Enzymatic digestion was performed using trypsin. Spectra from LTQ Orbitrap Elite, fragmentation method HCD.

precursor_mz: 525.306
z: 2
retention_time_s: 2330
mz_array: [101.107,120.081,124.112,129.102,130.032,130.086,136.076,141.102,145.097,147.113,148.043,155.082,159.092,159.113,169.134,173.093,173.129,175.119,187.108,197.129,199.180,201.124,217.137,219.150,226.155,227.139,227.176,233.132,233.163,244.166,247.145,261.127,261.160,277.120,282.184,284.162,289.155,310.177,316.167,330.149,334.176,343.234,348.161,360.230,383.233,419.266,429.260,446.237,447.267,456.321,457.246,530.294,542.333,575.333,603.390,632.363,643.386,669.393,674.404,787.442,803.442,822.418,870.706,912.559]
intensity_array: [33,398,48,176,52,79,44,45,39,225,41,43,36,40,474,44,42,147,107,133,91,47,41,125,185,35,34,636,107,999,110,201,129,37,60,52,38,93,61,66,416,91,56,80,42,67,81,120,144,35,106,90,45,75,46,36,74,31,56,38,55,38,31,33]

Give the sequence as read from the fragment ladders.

For precursor m/z 525.306 and charge 2+: neutral mass 1048.597 Da.

y series, reading in from the C-terminus, initial value water plus a proton (19.018):
y1 147.113: +128.095 = K
y2 244.166: +97.053 = P
y3 343.234: +99.068 = V
y4 456.321: +113.087 = L/I
y5 603.390: +147.069 = F
MH+ minus the last y ion: 446.21 = an open gap

The b series goes from the N-terminus, and its starting value is a proton (1.007):
b2 261.127: +260.120 = a gap that fits L/I + M(+15.99), or P + Y (order open)
b3 348.161: +87.034 = S

Joining the ladders at b 348.161 and y 603.390: 99.06 = V

Putting the steps together: <260.120>SVFLVPK. This is not a full sequence. L = Leu or Ile.

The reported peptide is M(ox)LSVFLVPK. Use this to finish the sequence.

260.120 Da is M(ox)L, whose residues add up to 260.119.
Whole peptide: calculated 1048.599 Da, measured 1048.597.

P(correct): 0.99
Fragment assignments: 244.166 -> y2, 233.132 -> a2, 334.176 -> SVF internal, 120.081 -> imm F, 147.113 -> y1, 261.127 -> b2, 226.155 -> y2-H2O, 129.102 -> y1-H2O, 197.129 -> b2-CH4SO, 343.234 -> y3, 530.294 -> b5-CH4SO, 360.230 -> VFL internal, 130.086 -> y1-NH3, 643.386 -> b6-CH4SO, 330.149 -> b3-H2O, 316.167 -> SVF-H2O internal, 348.161 -> b3, 284.162 -> b3-CH4SO, 603.390 -> y5, 227.139 -> y2-NH3, 456.321 -> y4, 101.107 -> imm K